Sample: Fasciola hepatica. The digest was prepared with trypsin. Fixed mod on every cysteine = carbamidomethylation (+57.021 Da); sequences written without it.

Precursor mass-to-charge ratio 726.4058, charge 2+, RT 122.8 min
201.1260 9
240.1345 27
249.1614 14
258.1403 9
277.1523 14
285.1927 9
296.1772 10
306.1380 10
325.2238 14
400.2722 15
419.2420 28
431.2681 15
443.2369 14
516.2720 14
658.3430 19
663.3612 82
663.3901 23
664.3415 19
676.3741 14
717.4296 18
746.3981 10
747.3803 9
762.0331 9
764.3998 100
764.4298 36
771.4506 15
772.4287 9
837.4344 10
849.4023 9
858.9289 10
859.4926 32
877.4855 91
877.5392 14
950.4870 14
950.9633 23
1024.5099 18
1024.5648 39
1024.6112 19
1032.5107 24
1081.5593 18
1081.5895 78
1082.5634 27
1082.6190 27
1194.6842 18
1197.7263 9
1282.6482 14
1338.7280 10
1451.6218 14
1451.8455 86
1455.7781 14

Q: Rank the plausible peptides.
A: LGSLGFLTPFPFR (high)

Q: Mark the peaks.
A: 201.13 is int. SL, 240.13 is b3-H2O, 258.14 is b3, 419.24 is y3, 431.27 is int. LGFL, 663.36 is y5, 746.40 is y6-H2O, 747.38 is y6-NH3, 764.40 is y6, 771.45 is b8-H2O, 859.49 is y7-H2O, 877.49 is y7, 1024.56 is y8, 1081.59 is y9, 1194.68 is y10, 1338.73 is y12

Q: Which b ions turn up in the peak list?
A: b3.

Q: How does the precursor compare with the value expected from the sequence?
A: Error -0.2 ppm vs. calculated m/z 726.4059.

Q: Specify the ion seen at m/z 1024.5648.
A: m/z 1024.5648: y8, the last 8 residues (FLTPFPFR), charge 1+.